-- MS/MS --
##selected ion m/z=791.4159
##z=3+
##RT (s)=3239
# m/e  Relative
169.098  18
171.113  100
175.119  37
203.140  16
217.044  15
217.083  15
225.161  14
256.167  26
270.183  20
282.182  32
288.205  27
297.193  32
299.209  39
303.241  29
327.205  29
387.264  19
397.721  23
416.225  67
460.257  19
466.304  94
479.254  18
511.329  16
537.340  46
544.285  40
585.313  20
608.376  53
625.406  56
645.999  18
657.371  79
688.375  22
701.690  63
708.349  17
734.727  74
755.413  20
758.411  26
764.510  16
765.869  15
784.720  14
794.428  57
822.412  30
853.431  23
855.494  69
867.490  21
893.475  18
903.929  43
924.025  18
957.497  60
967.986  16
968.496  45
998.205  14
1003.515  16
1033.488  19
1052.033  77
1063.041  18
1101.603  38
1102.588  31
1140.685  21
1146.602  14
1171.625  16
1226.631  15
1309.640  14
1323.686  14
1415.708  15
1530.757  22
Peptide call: AVVPAKYLDEDTIYHLQPSGR (99%)
Modified residues: none | Molecular formula: C107H166N28O33 | Matched intensity: 43% | Bond coverage: 15 of 20 | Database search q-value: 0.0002 | Source protein: S-adenosylmethionine synthase isoform type-2 (MAT2A, P31153) | Position in protein: 229-249 | Taxon: Homo sapiens
Peak assignments: {"175.119": "y1", "416.225": "y4", "544.285": "y5", "657.371": "y6", "794.428": "y7", "397.721": "y7++", "957.497": "y8", "479.254": "y8++", "1171.625": "y10", "1415.708": "y12", "708.349": "y12++", "765.869": "y13++", "822.412": "y14++", "903.929": "y15++", "967.986": "y16++", "1003.515": "y17++", "1052.033": "y18++", "701.690": "y18+++", "171.113": "b2", "270.183": "b3", "297.193": "int. PAK", "460.257": "int. PAKY", "688.375": "int. PAKYLD"}

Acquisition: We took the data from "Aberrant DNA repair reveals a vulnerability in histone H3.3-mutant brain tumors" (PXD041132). Sample origin: Homo sapiens. Recorded for this sample: strain: U2OS; material: cells (histone gel bands from total extract). Protease for the digest: trypsin. How were the spectra acquired? On Q Exactive HF, using HCD.